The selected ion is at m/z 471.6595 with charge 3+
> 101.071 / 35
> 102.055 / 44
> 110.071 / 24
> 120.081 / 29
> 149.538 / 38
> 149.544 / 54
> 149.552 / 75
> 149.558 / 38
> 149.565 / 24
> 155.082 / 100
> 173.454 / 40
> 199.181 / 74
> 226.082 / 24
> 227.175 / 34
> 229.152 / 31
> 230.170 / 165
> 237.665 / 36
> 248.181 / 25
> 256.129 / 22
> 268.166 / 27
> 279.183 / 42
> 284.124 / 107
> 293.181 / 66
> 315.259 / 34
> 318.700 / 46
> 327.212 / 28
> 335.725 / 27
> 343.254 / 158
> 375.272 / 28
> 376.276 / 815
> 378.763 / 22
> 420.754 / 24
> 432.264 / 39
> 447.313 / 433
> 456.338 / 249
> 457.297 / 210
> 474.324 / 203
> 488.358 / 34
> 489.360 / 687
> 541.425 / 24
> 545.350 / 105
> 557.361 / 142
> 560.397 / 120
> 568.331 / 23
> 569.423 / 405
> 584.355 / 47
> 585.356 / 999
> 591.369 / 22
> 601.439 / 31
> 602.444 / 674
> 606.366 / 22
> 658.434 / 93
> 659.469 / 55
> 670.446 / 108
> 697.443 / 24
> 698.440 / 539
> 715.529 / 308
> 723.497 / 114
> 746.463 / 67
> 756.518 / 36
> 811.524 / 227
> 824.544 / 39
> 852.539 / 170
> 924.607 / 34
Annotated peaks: 376.276 is y_1 | 489.360 is y_2 | 602.444 is y_3 | 715.529 is y_4 | 343.254 is b_1 | 457.297 is b_2 | 585.356 is b_3 | 698.440 is b_4 | 811.524 is b_5 | 924.607 is b_6 | 568.331 is b_3-NH3 | 315.259 is a_1 | 557.361 is a_3 | 670.446 is a_4 | 199.181 is int(II-CO) | 227.175 is int(II) | 101.071 is imm. Q | 230.170 is intact tag
Top candidate: [+229.1629]-INQIILLK[+229.1629]
Match confidence: confident, 99%
Other candidates: nothing close
Modifications: a TMT 6/10/11-plex tag on the N-terminus and a TMT 6/10/11-plex tag on K8; Chemical formula: C61[13C]8H123N13[15N]2O15; Matched intensity: 61%; Cleavages seen: 7 of 7; Organism: Homo sapiens

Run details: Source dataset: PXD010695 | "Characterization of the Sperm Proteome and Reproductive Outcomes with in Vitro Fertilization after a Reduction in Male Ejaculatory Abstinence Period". The sample was sourced from Homo sapiens. Experimental condition: material: sperm from semen; clinical group: normal. Protease: trypsin. The measurements used Orbitrap Fusion as the mass spectrometer and HCD for fragmentation.